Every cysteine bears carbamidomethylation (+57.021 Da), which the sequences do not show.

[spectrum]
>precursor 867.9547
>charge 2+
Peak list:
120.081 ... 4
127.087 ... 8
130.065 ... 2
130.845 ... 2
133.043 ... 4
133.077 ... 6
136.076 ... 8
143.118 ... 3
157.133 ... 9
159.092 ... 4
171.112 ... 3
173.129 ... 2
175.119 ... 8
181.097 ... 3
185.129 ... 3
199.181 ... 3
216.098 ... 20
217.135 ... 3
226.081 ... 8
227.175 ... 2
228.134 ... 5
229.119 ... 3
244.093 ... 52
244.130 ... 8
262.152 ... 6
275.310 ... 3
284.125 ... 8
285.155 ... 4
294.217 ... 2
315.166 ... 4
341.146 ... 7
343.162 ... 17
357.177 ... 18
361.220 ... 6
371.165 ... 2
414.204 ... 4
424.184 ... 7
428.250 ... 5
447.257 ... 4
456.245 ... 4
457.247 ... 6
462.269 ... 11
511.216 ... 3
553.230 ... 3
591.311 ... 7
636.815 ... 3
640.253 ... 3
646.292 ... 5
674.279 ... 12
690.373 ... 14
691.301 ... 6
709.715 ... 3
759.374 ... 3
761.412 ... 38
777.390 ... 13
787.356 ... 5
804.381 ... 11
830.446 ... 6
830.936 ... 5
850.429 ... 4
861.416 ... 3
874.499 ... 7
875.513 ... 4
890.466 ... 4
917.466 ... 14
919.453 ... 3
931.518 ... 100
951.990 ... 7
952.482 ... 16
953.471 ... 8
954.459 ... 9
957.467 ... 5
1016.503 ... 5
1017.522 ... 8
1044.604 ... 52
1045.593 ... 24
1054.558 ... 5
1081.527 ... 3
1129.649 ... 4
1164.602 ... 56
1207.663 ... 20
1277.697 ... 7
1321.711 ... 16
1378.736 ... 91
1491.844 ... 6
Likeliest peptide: NEIGNYLGLAVETVSR
Est. probability: 0.99
Theoretical neutral mass: 1733.8948 Da
Matched intensity: 62%
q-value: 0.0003
Observed mass: 1733.895 Da
Order not fixed by the main ion series: N1-E2
Fragment annotation: 136.076 (Imm-Y), 143.118 (int IG-28), 157.133 (int LA-28), 171.112 (int IG), 175.119 (y1), 185.129 (int LA), 216.098 (a2), 226.081 (b2-18), 229.119 (int VE), 244.093 (b2), 262.152 (y2), 285.155 (int IGN), 357.177 (b3), 361.220 (y3), 414.204 (b4), 447.257 (int YLGL), 462.269 (y4), 511.216 (b5-17), 591.311 (y5), 674.279 (b6-17), 690.373 (y6), 691.301 (b6), 761.412 (y7), 787.356 (b7-17), 804.381 (b7), 861.416 (b8), 874.499 (y8), 931.518 (y9), 957.467 (b9-17), 1044.604 (y10), 1207.663 (y11), 1321.711 (y12), 1378.736 (y13), 1491.844 (y14)

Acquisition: Sample: Pseudomonas aeruginosa BWHPSA046. Experimental condition: strain: PAO1; material: total cell lysate; extract: streptavidin enrichment of desthiobiotin-clicked proteins. Digestion was done with trypsin. The mass spectrometer was Q Exactive Plus. Fragment peaks have been charge-reduced to 1+ wherever their charge could be determined.